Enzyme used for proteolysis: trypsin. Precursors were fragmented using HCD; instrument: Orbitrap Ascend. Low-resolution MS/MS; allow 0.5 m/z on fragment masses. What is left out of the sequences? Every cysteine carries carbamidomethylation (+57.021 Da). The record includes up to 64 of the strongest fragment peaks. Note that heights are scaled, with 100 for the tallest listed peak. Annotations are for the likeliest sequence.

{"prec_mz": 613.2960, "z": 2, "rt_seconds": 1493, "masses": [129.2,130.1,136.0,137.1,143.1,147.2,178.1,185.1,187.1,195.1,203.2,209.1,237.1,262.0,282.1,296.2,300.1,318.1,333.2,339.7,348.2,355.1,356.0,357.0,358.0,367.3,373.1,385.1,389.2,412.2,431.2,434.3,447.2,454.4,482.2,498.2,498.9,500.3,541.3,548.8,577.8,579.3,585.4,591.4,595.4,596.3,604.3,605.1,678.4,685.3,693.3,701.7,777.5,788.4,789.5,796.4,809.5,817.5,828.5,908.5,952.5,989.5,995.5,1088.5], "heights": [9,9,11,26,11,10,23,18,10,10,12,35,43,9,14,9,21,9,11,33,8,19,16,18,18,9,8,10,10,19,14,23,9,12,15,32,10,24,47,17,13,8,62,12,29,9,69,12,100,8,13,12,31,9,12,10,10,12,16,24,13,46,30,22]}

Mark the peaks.
185.1 [y1] | 203.2 [a2] | 300.1 [b3-H2O] | 318.1 [b3] | 339.7 [y5++] | 389.2 [y6++] | 412.2 [y3] | 431.2 [b4-H2O] | 498.2 [y8++] | 541.3 [y4] | 548.8 [y9++] | 604.3 [precursor-H2O++] | 678.4 [y5] | 685.3 [b6] | 777.5 [y6] | 796.4 [b7-H2O] | 908.5 [y7] | 995.5 [y8]

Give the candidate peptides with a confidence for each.
ETSMVHELNR[+10.0083]
Estimated confidence: 99%

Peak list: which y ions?
y1, y3, y4, y5, y6, y7, y8 and y9.